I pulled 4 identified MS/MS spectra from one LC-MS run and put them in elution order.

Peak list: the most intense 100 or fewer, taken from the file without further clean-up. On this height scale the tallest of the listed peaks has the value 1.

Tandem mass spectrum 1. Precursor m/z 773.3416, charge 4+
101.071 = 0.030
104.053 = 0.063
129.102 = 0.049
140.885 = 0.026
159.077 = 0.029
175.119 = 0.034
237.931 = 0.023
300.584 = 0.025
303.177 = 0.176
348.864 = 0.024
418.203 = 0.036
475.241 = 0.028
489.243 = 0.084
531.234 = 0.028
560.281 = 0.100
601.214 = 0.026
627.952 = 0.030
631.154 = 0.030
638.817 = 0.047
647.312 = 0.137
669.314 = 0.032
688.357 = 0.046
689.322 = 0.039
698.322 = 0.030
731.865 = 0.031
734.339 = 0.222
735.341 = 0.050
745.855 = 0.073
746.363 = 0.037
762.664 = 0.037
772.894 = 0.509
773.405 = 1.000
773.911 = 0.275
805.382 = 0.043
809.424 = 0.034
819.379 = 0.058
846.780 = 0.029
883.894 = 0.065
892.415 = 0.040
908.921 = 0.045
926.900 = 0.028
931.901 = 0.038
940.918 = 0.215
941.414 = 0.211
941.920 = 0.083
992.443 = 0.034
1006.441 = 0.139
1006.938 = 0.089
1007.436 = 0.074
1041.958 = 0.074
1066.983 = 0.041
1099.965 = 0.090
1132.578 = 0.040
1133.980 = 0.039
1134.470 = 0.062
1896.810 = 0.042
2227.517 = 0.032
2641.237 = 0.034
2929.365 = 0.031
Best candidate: KSSTNDVSASRDELM[Oxidation]EGGMADSASSAADQR picked at isotope +1 98%
Interpreted peaks: [(101.07, "immonium Q"), (104.05, "immonium M"), (159.08, "internal SA"), (175.12, "y1"), (303.18, "y2"), (418.20, "y3"), (489.24, "y4"), (531.23, "y11-NH3(2+)"), (560.28, "y5"), (647.31, "y6"), (689.32, "b13(2+)"), (734.34, "y7"), (735.34, "y7 iso1"), (745.86, "b14(2+)"), (805.38, "y8"), (819.38, "b8"), (883.89, "b16(2+)"), (892.42, "y9"), (931.90, "b18-H2O(2+)"), (940.92, "b18(2+)"), (941.41, "b18(2+) iso1"), (941.92, "b18(2+) iso2"), (1006.44, "b19(2+)"), (1006.94, "b19(2+) iso1"), (1007.44, "b19(2+) iso2"), (1041.96, "b20(2+)"), (1133.98, "b22-H2O(2+)"), (1134.47, "b22-NH3(2+)")]

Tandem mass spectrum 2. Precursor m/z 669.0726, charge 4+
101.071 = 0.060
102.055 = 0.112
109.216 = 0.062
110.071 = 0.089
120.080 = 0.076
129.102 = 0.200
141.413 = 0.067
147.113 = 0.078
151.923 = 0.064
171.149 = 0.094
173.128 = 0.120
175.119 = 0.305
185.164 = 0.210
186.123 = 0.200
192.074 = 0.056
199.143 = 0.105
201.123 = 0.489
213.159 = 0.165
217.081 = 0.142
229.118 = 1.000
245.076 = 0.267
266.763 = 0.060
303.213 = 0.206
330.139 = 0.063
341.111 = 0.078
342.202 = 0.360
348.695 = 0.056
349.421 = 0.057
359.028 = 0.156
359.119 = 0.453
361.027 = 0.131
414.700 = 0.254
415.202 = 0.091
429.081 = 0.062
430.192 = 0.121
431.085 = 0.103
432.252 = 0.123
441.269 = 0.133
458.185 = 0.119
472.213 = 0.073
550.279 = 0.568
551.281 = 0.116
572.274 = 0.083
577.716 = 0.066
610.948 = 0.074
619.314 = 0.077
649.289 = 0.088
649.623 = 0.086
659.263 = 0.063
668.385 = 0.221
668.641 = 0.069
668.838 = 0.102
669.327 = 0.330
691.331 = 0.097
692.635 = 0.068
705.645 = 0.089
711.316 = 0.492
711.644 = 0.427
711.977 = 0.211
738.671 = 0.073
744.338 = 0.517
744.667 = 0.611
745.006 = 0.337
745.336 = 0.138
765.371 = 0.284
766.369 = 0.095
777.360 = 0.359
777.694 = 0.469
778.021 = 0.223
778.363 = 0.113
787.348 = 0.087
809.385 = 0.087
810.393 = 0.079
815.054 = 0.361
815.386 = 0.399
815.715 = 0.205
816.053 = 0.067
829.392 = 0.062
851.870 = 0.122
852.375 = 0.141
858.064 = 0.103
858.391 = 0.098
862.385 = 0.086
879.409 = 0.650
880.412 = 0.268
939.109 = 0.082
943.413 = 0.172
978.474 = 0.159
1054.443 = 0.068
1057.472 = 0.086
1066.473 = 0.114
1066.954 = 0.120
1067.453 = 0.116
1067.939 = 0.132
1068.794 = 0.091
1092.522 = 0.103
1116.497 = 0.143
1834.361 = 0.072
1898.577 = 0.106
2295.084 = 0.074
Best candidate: VEIVVGEDKENANMSIDHSGDEKR picked at isotope +2 95%
Interpreted peaks: [(102.06, "immonium E"), (110.07, "immonium H"), (171.15, "internal VV-CO"), (175.12, "y1"), (185.16, "internal IV-CO"), (199.14, "internal VV"), (201.12, "a2"), (213.16, "internal IV"), (217.08, "internal ED-CO"), (229.12, "b2"), (245.08, "internal ED"), (303.21, "y2"), (342.20, "b3"), (414.70, "y7(2+)"), (415.20, "y7(2+) iso1"), (430.19, "internal GEDK"), (432.25, "y3"), (441.27, "b4"), (472.21, "y8(2+)"), (572.27, "y10(2+)"), (610.95, "y16(3+)"), (649.29, "y17(3+)"), (649.62, "y17(3+) iso1"), (691.33, "y6"), (711.32, "y19(3+)"), (711.64, "y19(3+) iso1"), (711.98, "y19(3+) iso2"), (744.34, "y20(3+)"), (744.67, "y20(3+) iso1"), (745.01, "y20(3+) iso2"), (745.34, "y20(3+) iso3"), (777.36, "y21(3+)"), (777.69, "y21(3+) iso1"), (778.02, "y21(3+) iso2"), (778.36, "y21(3+) iso3"), (787.35, "y14(2+)"), (815.05, "y22(3+)"), (815.39, "y22(3+) iso1"), (815.72, "y22(3+) iso2"), (816.05, "y22(3+) iso3"), (851.87, "y15(2+)"), (852.38, "y15(2+) iso1"), (858.06, "y23(3+)"), (858.39, "y23(3+) iso1"), (943.41, "y8"), (1057.47, "y19-H2O(2+)"), (1066.47, "y19(2+)")]

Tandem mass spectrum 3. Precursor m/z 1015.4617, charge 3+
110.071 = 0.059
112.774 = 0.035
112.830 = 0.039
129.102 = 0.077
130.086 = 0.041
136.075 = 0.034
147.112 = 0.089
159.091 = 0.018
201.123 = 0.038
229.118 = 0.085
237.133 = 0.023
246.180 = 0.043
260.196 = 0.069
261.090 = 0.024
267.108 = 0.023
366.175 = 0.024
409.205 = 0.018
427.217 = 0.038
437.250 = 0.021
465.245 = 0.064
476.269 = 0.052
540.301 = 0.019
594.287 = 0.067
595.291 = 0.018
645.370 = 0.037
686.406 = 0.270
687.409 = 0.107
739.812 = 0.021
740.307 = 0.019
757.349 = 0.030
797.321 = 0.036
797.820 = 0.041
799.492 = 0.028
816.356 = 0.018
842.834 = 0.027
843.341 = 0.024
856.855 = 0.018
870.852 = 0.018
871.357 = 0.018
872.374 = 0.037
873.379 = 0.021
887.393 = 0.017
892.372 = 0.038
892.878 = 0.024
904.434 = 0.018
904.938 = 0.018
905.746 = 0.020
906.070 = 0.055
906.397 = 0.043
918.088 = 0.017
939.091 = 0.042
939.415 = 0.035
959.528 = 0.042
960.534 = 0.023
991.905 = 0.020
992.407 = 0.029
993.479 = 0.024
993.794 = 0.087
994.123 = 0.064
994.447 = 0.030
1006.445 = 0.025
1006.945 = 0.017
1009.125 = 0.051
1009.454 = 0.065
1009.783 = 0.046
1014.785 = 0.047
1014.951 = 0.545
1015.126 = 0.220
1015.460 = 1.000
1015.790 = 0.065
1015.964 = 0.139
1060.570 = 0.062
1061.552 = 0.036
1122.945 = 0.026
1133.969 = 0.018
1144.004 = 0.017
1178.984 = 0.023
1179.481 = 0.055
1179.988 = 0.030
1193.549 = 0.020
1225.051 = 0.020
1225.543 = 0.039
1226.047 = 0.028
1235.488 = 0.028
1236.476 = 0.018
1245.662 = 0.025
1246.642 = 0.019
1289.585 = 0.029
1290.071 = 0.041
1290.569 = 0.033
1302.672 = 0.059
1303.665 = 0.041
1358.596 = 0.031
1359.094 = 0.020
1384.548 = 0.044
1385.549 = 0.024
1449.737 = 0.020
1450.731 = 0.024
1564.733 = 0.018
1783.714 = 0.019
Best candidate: VEVHEYDM[Oxidation]TDKDDFGGQTC[Carbamidomethyl]IPLSEIK picked at isotope +2 99%
Interpreted peaks: [(110.07, "immonium H"), (129.10, "y1-H2O"), (130.09, "y1-NH3"), (136.08, "immonium Y"), (147.11, "y1"), (201.12, "a2"), (229.12, "b2"), (237.13, "internal VH"), (260.20, "y2"), (267.11, "internal HE"), (366.18, "internal EVH"), (427.22, "internal PLSE"), (437.25, "a4"), (465.25, "b4"), (476.27, "y4"), (540.30, "internal PLSEI"), (594.29, "b5"), (595.29, "b5 iso1"), (686.41, "y6"), (687.41, "y6 iso1"), (739.81, "b12(2+)"), (740.31, "b12(2+) iso1"), (757.35, "b6"), (797.32, "b13(2+)"), (797.82, "b13(2+) iso1"), (799.49, "y7"), (870.85, "b14(2+)"), (871.36, "b14(2+) iso1"), (872.37, "b7"), (873.38, "b7 iso1"), (904.43, "y16(2+)"), (904.94, "y16(2+) iso1"), (959.53, "y8"), (960.53, "y8 iso1"), (991.91, "b17(2+)"), (992.41, "b17(2+) iso1"), (1009.13, "prec-NH3(3+)"), (1009.45, "prec-NH3(3+) iso1"), (1009.78, "prec-NH3(3+) iso2"), (1060.57, "y9"), (1178.98, "b20(2+)"), (1179.48, "b20(2+) iso1"), (1179.99, "b20(2+) iso2"), (1225.05, "y21(2+)"), (1225.54, "y21(2+) iso1"), (1226.05, "y21(2+) iso2"), (1235.49, "b10"), (1245.66, "y11"), (1302.67, "y12"), (1303.67, "y12 iso1"), (1449.74, "y13"), (1450.73, "y13 iso1")]

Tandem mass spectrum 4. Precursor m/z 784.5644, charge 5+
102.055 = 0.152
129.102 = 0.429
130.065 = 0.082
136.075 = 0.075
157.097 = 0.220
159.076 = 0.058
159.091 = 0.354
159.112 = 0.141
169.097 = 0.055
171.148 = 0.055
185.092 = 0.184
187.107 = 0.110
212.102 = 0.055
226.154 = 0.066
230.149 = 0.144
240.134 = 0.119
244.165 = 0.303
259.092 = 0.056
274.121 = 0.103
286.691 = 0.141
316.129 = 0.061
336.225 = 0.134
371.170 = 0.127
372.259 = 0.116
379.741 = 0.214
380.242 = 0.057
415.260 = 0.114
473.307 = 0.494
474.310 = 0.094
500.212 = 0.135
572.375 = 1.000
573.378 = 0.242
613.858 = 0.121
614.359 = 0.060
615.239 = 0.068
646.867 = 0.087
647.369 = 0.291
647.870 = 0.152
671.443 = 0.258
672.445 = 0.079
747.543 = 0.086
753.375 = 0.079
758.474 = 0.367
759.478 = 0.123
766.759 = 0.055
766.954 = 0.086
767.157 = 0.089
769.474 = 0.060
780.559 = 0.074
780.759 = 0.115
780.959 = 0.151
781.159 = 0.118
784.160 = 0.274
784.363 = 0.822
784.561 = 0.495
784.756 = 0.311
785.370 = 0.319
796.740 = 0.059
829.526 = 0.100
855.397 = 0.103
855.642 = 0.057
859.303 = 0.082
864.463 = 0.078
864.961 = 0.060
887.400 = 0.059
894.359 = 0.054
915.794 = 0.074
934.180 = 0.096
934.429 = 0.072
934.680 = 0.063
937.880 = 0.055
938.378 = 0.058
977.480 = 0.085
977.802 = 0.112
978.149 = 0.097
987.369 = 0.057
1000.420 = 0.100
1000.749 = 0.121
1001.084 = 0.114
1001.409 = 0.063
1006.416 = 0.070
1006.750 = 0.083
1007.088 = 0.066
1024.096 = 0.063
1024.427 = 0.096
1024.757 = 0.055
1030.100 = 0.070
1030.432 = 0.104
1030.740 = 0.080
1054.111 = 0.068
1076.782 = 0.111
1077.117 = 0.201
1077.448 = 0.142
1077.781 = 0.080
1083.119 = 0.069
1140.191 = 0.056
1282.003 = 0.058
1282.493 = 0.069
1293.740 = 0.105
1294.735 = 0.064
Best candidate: SPWEDEDQGEEEVKESWEEEDKPAASAASVVTKPK picked at isotope +2 99%
Interpreted peaks: [(102.06, "immonium E"), (129.10, "y1-H2O"), (157.10, "a2"), (159.08, "internal AS"), (159.09, "immonium W"), (159.11, "internal SV-CO"), (169.10, "internal PA"), (185.09, "b2"), (187.11, "internal SV"), (226.15, "y2-H2O"), (230.15, "internal TK"), (240.13, "internal PAA"), (244.17, "y2"), (259.09, "internal EE"), (286.69, "y5(2+)"), (316.13, "internal WE"), (336.23, "y6(2+)"), (371.17, "b3"), (372.26, "y3"), (379.74, "y7(2+)"), (380.24, "y7(2+) iso1"), (415.26, "y8(2+)"), (473.31, "y4"), (474.31, "y4 iso1"), (500.21, "b4"), (572.38, "y5"), (573.38, "y5 iso1"), (613.86, "y13(2+)"), (614.36, "y13(2+) iso1"), (615.24, "b5"), (671.44, "y6"), (672.45, "y6 iso1"), (758.47, "y7"), (759.48, "y7 iso1"), (766.76, "y34(5+)"), (766.95, "y34(5+) iso1"), (767.16, "y34(5+) iso2"), (780.56, "prec-H2O(5+)"), (780.76, "prec-NH3(5+)"), (780.96, "prec-NH3(5+) iso1"), (781.16, "prec-NH3(5+) iso2"), (784.16, "prec(5+)"), (784.36, "prec(5+) iso1"), (784.56, "prec(5+) iso2"), (784.76, "prec(5+) iso3"), (859.30, "b7"), (864.46, "y17(2+)"), (864.96, "y17(2+) iso1"), (894.36, "b15(2+)"), (937.88, "b16(2+)"), (938.38, "b16(2+) iso1"), (977.48, "y27(3+)"), (987.37, "b8"), (1006.42, "b26(3+)"), (1006.75, "b26(3+) iso1"), (1007.09, "b26(3+) iso2"), (1030.10, "b27(3+)"), (1030.43, "b27(3+) iso1"), (1282.00, "b21(2+)")]

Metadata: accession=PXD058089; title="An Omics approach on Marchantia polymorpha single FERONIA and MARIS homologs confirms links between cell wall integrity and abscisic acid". The sample material stems from Marchantia polymorpha. Recorded for this sample: run type: fraction series; material: thallus with rhizoids; pooled conditions: Tak-1, Tak-2, Mpfer-1, Mpmri-1; extract: strong cation exchange fractionation; fraction: SCX fraction 7. Cleaved with trypsin. The spectra come from Q Exactive Plus, and fragmentation was by HCD.